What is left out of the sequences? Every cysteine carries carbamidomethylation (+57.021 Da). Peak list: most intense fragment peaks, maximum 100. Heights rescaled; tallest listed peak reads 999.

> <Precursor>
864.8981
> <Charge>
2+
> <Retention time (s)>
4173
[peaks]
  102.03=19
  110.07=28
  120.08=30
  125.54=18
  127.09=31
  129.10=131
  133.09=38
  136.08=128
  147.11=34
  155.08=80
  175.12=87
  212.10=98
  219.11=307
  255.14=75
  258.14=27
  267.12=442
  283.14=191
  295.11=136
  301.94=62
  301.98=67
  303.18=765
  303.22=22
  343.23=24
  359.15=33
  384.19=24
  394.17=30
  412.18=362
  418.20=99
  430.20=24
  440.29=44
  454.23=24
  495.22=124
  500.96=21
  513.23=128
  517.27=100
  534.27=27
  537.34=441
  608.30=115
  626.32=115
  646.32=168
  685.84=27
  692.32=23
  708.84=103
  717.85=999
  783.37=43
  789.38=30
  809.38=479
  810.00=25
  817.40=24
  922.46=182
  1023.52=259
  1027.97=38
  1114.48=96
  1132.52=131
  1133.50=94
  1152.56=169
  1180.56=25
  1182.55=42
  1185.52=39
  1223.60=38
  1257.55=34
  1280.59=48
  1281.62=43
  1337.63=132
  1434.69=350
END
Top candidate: YMPGGAETIYEVDQR (very strong, 99%)
Calculated mass: 1727.7825 Da; Mass error: -0.5 ppm; Backbone bonds with an ion: 13 of 14; Precursor neutral mass: 1727.782 Da
Explained peaks:
| m/z | ion |
|---|---|
| 127.09 | int. PG-CO |
| 136.08 | imm(Y) |
| 155.08 | int. PG |
| 175.12 | y1 |
| 212.10 | int. PGG |
| 267.12 | a2 |
| 283.14 | int. PGGA |
| 295.11 | b2 |
| 303.18 | y2 |
| 359.15 | int. GAET |
| 412.18 | int. PGGAE |
| 418.20 | y3 |
| 513.23 | int. PGGAET |
| 517.27 | y4 |
| 646.32 | y5 |
| 708.84 | y13-H2O(2+) |
| 717.85 | y13(2+) |
| 783.37 | y14(2+) |
| 809.38 | y6 |
| 922.46 | y7 |
| 1023.52 | y8 |
| 1152.56 | y9 |
| 1223.60 | y10 |
| 1337.63 | y12 |
| 1434.69 | y13 |
Further peaks fit a co-eluting peptide: TKDELTEEESLSGKDYLDPPPVK, charge 3, m/z 864.10; its peaks: y1 147.11, y3 343.23, y4 440.29, y5 537.34, b7 817.40

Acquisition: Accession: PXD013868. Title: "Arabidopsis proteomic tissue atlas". The origin of the sample is Arabidopsis thaliana. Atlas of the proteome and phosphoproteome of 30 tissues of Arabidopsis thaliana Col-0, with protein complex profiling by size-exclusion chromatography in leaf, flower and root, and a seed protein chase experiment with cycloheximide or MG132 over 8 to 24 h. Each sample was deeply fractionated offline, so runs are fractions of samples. Sample conditions: strain: Columbia-0; genotype: wild type. Digestion protease: trypsin. Instrument used: Q Exactive HF. Fragmentation used: HCD.